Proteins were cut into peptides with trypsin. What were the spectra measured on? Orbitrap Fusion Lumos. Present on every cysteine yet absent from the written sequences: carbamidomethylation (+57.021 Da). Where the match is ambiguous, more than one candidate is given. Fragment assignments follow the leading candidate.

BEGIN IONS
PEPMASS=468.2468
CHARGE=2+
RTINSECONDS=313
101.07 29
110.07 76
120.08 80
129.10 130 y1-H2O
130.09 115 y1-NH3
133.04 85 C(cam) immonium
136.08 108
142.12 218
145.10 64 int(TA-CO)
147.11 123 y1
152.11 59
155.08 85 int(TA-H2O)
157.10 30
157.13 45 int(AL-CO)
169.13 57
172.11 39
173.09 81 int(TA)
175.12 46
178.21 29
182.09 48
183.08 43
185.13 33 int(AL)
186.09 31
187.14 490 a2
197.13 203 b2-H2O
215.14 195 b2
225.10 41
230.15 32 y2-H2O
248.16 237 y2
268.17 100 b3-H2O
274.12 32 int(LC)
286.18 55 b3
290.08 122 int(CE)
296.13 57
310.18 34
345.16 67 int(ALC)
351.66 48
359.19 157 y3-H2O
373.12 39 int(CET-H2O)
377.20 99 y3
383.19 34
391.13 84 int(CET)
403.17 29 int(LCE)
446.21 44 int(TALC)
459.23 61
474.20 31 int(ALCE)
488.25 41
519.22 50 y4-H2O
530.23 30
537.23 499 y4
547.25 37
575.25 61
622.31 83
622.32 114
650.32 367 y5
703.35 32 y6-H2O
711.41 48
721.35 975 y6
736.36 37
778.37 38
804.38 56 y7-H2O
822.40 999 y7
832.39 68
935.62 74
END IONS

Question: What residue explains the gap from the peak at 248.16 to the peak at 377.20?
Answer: A difference of 129.04 is observed; it matches glutamate (E), residue mass 129.04.

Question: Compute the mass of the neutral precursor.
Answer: It comes to 934.479 Da, via (m/z − 1.00728) × 2.

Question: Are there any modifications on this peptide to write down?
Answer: Modifications to report: none.

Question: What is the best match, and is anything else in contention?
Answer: ITALCETK
Estimated probability: 99%

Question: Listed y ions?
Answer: y1, y2, y3, y4, y5, y6 and y7.

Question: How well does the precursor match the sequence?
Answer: Theoretical m/z = 468.2470, thus error = -0.3 ppm.